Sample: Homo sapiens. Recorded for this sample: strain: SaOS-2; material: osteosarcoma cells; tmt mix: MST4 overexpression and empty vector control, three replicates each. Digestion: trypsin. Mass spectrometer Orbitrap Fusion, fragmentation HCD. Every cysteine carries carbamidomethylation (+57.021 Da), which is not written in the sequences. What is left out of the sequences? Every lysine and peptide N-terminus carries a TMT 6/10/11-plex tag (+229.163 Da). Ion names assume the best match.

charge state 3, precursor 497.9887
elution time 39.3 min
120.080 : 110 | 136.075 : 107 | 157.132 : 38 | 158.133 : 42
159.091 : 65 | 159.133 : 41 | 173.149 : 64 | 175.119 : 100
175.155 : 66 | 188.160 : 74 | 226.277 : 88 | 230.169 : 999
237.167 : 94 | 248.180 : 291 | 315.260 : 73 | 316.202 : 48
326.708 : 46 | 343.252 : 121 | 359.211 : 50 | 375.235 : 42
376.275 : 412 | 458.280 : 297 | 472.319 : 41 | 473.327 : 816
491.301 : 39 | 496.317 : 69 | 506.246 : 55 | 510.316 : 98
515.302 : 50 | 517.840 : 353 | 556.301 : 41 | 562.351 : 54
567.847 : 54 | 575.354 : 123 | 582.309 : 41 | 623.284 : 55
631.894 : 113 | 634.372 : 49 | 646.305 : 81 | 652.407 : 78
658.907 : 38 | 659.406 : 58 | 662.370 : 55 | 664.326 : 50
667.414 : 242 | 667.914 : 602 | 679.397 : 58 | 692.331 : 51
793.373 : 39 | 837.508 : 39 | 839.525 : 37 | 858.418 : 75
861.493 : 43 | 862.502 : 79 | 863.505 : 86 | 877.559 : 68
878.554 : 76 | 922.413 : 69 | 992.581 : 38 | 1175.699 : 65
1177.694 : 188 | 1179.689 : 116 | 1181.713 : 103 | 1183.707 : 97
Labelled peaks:
376.275 → y1 +K
473.327 → y2 +P
237.167 → y2(2+)
517.840 → y5(2+) +GFK
575.354 → y6(2+) +D
343.252 → b1 +L
458.280 → b2 +D
515.302 → b3 +G
662.370 → b4 +F
510.316 → b5(2+) +K
315.260 → a1
634.372 → a4
562.351 → internal-GFK
659.406 → internal-GFKP
120.080 → immonium F
230.169 → cleaved tag
Proposed sequence: LDGFKPK [high, 99%]
Mods: only the fixed ones; Elemental formula: C62[13C]12H121N12[15N]3O16; Intensity explained: 48%; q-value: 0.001; From protein: NEDD4-binding protein 2 (N4BP2, Q86UW6)